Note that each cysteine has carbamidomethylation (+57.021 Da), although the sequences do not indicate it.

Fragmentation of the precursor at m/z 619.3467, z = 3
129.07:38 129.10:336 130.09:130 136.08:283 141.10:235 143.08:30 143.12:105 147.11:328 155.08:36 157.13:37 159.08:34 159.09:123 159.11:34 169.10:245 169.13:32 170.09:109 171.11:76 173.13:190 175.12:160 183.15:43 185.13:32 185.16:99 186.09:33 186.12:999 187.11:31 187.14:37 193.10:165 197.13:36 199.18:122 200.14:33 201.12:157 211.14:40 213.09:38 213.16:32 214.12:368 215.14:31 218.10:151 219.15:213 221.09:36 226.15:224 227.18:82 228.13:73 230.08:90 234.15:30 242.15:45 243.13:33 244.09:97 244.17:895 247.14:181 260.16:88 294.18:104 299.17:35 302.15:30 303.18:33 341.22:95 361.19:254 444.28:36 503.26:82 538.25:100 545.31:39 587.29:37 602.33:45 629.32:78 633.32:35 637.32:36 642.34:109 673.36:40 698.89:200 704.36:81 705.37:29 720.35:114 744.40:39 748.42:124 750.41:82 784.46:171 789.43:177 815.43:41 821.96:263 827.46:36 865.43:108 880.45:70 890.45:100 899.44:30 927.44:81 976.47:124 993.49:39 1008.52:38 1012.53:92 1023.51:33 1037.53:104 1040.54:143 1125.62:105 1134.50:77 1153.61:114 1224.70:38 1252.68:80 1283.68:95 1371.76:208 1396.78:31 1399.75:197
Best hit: NVFVIGQGNRPMVSLPK (prob. 99%)
Modifications: none; Monoisotopic mass: 1855.0138 Da; Error: +2.4 ppm; Bond coverage: 7 of 16; Protein match: 40S ribosomal protein S4 (PANT1444_LOCUS15742, A0A7S0F2Y9); Observed mass: 1855.018 Da; Cleavage: one end was not made by the enzyme
Ions assigned: y1-H2O at 129.10, y1-NH3 at 130.09, y1 at 147.11, a2 at 186.12, b2 at 214.12, y2-H2O at 226.15, y2 at 244.17, internal-IGQ at 299.17, b3 at 361.19, y4 at 444.28, y12²⁺ at 642.34, y13²⁺ at 698.89, y14²⁺ at 748.42, y15²⁺ at 821.96, y12 at 1283.68, y13 at 1396.78

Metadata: Sampled organism(s): Phaeocystis antarctica. The study examines how the Antarctic haptophyte Phaeocystis antarctica responds to a matrix of iron and vitamin B12 conditions, testing whether it requires B12. Cultures were analysed by label-free shotgun proteomics with proteogenomics, which detected a B12-independent methionine synthase fusion protein (MetE-fusion). The protease here was trypsin. Recorded on Q Exactive.